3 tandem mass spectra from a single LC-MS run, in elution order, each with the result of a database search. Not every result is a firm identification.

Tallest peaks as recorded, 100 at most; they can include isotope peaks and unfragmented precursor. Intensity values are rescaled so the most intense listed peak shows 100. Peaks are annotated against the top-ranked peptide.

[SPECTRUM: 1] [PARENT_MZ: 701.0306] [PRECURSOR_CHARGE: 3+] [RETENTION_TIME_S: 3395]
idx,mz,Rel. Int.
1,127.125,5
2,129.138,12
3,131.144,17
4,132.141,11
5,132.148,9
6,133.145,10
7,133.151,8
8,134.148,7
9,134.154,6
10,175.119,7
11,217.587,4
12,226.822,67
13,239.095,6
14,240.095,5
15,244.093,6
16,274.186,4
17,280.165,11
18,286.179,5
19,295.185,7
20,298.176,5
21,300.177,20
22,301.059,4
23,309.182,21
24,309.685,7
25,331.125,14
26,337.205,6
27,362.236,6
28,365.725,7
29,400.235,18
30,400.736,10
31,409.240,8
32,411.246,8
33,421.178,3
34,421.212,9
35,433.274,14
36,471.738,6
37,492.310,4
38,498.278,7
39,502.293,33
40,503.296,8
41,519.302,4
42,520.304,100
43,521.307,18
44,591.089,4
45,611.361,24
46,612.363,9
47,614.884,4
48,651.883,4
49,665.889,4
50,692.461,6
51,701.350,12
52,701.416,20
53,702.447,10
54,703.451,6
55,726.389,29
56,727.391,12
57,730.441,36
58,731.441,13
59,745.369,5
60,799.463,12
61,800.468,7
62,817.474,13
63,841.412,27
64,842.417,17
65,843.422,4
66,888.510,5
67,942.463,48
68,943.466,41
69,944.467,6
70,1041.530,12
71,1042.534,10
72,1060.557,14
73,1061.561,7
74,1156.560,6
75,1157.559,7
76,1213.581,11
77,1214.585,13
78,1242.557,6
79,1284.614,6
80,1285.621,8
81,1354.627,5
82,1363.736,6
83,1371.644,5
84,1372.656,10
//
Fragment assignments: 127.125 (tag reporter); 129.138 (tag reporter); 131.144 (tag reporter); 132.141 (tag reporter); 132.148 (tag reporter); 133.145 (tag reporter); 133.151 (tag reporter); 134.148 (tag reporter); 134.154 (tag reporter); 175.119 (y1); 244.093 (internal-AGD); 274.186 (y2); 280.165 (internal-SPL-H2O); 298.176 (internal-SPL); 331.125 (internal-SAGD); 362.236 (b1); 411.246 (y3); 421.212 (y7^2); 433.274 (b2); 471.738 (y8^2); 492.310 (a3); 498.278 (y4); 502.293 (b3-H2O); 503.296 (b3-H2O iso1); 520.304 (b3); 521.307 (b3 iso1); 611.361 (y5); 612.363 (y5 iso1); 702.447 (a5); 703.451 (a5 iso1); 726.389 (y6); 727.391 (y6 iso1); 730.441 (b5); 731.441 (b5 iso1); 799.463 (b6-H2O); 800.468 (b6-H2O iso1); 817.474 (b6); 841.412 (y7); 842.417 (y7 iso1); 843.422 (y7 iso2); 888.510 (b7); 942.463 (y8); 943.466 (y8 iso1); 944.467 (y8 iso2); 1041.530 (y9); 1042.534 (y9 iso1); 1060.557 (b9); 1061.561 (b9 iso1); 1156.560 (y10); 1157.559 (y10 iso1); 1213.581 (y11); 1214.585 (y11 iso1); 1284.614 (y12); 1285.621 (y12 iso1); 1354.627 (y13-NH3); 1371.644 (y13)
Proposed peptide: [+304.2071]-GASPLSAGDVTN[+0.9840]DLSHVR
Estimated probability: 99%
Error: -3.4 ppm
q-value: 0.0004
Observed mass: 2100.070 Da

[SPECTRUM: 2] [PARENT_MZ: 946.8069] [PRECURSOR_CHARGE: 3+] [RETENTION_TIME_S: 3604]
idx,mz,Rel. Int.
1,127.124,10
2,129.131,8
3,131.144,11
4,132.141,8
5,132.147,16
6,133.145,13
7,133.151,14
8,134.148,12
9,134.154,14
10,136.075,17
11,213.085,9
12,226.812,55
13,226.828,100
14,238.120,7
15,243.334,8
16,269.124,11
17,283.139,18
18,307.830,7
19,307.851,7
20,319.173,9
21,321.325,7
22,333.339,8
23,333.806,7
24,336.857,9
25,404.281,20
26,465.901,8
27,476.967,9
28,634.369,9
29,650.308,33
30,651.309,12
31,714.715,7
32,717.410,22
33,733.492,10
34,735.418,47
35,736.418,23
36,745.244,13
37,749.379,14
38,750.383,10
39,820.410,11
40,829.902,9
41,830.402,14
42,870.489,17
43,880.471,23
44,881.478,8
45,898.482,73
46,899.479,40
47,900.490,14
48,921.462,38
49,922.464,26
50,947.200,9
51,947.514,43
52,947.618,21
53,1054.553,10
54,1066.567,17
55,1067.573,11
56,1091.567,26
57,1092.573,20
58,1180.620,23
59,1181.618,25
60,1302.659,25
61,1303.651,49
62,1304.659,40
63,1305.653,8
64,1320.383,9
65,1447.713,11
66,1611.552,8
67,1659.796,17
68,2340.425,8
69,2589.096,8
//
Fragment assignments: 127.124 (tag reporter); 129.131 (tag reporter); 131.144 (tag reporter); 132.141 (tag reporter); 132.147 (tag reporter); 133.145 (tag reporter); 133.151 (tag reporter); 134.148 (tag reporter); 134.154 (tag reporter); 136.075 (imm. Y); 213.085 (internal-PN[+0.9840]); 269.124 (internal-PNG); 283.139 (internal-PAN); 319.173 (y3); 404.281 (b1); 634.369 (b3); 650.308 (y6); 651.309 (y6 iso1); 717.410 (b4-H2O); 735.418 (b4); 736.418 (b4 iso1); 749.379 (y7); 750.383 (y7 iso1); 820.410 (y8); 829.902 (y17^2); 830.402 (y17^2 iso1); 870.489 (a5); 880.471 (b5-H2O); 881.478 (b5-H2O iso1); 898.482 (b5); 899.479 (b5 iso1); 921.462 (y9); 922.464 (y9 iso1); 1066.567 (b7); 1067.573 (b7 iso1); 1091.567 (y11); 1092.573 (y11 iso1); 1180.620 (b8); 1181.618 (b8 iso1); 1303.651 (y13); 1304.659 (y13 iso1); 1305.653 (y13 iso2); 1447.713 (y15)
Proposed peptide: [+304.2071]-VTETYPANPNGSPN[+0.9840]GITAVTTESGR
Estimated probability: 85%
Alternatives: [+304.2071]-VTETYPANPN[+0.9840]GSPNGITAVTTESGR (prob. 10%)
Too few site-determining ions to place the modification firmly.
Error: -0.5 ppm
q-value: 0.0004
Observed mass: 2837.399 Da

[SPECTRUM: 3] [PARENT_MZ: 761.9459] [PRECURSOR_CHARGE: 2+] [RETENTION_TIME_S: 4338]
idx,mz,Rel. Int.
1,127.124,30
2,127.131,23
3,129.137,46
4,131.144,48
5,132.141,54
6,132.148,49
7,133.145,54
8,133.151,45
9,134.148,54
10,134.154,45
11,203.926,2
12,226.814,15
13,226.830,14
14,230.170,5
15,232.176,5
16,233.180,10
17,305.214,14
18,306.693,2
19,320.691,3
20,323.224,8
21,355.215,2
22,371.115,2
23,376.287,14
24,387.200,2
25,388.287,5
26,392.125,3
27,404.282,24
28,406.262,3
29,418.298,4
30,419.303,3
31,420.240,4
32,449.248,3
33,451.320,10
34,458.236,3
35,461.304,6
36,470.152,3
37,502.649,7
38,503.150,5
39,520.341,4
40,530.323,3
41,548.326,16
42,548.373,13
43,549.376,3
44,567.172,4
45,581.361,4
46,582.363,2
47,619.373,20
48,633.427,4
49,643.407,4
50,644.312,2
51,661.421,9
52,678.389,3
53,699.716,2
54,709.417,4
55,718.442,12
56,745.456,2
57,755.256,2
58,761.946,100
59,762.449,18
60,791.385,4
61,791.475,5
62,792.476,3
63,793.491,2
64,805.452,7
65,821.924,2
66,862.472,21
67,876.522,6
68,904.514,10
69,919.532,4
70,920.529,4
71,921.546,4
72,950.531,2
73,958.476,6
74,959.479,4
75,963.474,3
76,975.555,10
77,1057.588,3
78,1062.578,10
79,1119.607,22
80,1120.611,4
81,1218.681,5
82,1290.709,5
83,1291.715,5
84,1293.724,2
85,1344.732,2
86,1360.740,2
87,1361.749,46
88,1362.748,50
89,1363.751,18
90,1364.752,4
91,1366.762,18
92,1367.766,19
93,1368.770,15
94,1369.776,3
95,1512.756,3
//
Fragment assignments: 127.124 (tag reporter); 127.131 (tag reporter); 129.137 (tag reporter); 131.144 (tag reporter); 132.141 (tag reporter); 132.148 (tag reporter); 133.145 (tag reporter); 133.151 (tag reporter); 134.148 (tag reporter); 134.154 (tag reporter); 305.214 (cleaved tag); 376.287 (a1); 404.282 (b1); 451.320 (y1); 461.304 (b2); 520.341 (a3); 530.323 (b3-H2O); 619.373 (y3); 633.427 (a4); 643.407 (b4-H2O); 661.421 (b4); 718.442 (b5); 761.946 (precursor^2); 762.449 (precursor^2 iso1); 805.452 (y4); 862.472 (y5); 876.522 (a6); 904.514 (b6); 975.555 (b7); 1119.607 (y8); 1120.611 (y8 iso1)
Proposed peptide: [+304.2071]-VGSLGWAN[-17.0265]K[+304.2071]
Estimated probability: 70%
Alternatives: another sequence or form (prob. 30%)
Observed mass: 1521.877 Da

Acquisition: Digestion: trypsin. The measurements were made on Orbitrap Fusion Lumos.